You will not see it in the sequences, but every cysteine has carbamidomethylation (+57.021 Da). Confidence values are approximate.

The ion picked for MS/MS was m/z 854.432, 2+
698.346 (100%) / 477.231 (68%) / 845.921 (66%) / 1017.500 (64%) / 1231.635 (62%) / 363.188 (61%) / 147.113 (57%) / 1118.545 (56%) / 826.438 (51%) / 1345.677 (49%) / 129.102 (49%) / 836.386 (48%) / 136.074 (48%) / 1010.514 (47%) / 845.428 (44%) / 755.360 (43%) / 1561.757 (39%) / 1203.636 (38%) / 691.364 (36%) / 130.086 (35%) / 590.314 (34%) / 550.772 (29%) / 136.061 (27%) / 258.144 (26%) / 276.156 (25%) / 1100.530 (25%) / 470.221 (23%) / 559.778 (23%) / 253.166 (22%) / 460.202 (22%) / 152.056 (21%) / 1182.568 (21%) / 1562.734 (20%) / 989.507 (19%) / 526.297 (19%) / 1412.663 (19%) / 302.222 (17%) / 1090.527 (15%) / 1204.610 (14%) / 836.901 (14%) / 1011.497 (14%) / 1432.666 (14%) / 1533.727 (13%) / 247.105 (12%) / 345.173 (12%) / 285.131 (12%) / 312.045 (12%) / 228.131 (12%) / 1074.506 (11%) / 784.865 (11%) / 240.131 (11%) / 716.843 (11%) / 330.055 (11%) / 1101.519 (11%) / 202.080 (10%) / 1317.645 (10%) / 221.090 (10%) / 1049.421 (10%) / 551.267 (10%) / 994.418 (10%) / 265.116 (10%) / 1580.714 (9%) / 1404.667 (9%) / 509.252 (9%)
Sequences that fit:
- (+26)-LRTEGDGVYTLNSEK, tentative
Neutral mass: 1706.849 Da
Fragment assignments:
y1-H2O	129.102
y1-NH3	130.086
Imm-Y	136.074
y1	147.113
internal NS	202.080
y2-H2O	258.144
internal YT	265.116
y2	276.156
y3-H2O	345.173
y3	363.188
y4-NH3	460.202
y4	477.231
b9^2+	509.252
b4	526.297
b10-H2O^2+	550.772
b10-NH3^2+	551.267
b10^2+	559.778
y5	590.314
y6	691.364
b6	698.346
b7	755.360
precursor-H2O^2+	845.428
precursor-NH3^2+	845.921
a9	989.507
y9	1010.514
b9	1017.500
b10-H2O	1100.530
b10-NH3	1101.519
b10	1118.545
y11	1182.568
a11	1203.636
b11	1231.635
b12	1345.677
y13	1412.663
b14	1561.757

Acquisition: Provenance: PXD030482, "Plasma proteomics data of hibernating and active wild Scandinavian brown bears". Sample from Ursus arctos arctos. EDTA plasma denatured with deoxycholate, reduced, alkylated, 50K MWCO filtration, permeate trypsin digested, StageTip desalted; nanoLC (C18, 60 min gradient) Q Exactive HF, data-dependent top-20 HCD, positive mode. For digestion, trypsin was used. Tandem mass spectra were obtained on Q Exactive HF by means of HCD fragmentation.